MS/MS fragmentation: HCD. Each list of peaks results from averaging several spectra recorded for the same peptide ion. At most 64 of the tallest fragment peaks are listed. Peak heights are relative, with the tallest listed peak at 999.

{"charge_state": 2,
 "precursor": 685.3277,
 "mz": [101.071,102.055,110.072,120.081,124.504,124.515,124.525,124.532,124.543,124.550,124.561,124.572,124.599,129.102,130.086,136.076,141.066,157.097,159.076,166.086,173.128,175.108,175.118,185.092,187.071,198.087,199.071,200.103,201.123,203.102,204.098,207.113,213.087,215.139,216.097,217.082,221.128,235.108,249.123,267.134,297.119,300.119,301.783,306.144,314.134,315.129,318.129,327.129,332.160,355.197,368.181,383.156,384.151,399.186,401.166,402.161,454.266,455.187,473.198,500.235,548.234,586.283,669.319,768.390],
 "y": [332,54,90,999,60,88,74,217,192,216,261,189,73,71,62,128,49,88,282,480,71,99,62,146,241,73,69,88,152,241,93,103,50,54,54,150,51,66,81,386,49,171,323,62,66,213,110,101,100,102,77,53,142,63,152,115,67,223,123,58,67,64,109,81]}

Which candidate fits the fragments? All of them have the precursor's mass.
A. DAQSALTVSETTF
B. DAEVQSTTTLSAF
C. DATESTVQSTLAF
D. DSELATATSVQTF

A
b and y ions that find a matching peak: 8 for A, 2 for B, 2 for C and 2 for D.

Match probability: 99%
Peak identities: 101.071 Imm-Q, 102.055 Imm-E, 120.081 Imm-F, 159.076 a2, 166.086 y1, 173.128 internal TV-CO, 175.108 internal TT-CO, 185.092 internal TT-H2O, 187.071 b2, 198.087 internal QS-H2O, 199.071 internal SE-H2O, 200.103 internal AQ, 201.123 internal TV, 203.102 internal TT, 215.139 internal LT, 216.097 internal QS, 217.082 internal SE, 249.123 y2-H2O, 267.134 y2, 297.119 b3-H2O, 300.119 internal SET-H2O, 315.129 b3, 318.129 internal SET, 368.181 y3, 384.151 b4-H2O, 402.161 b4, 455.187 b5-H2O, 473.198 b5, 586.283 b6, 669.319 b7-H2O, 768.390 b8-H2O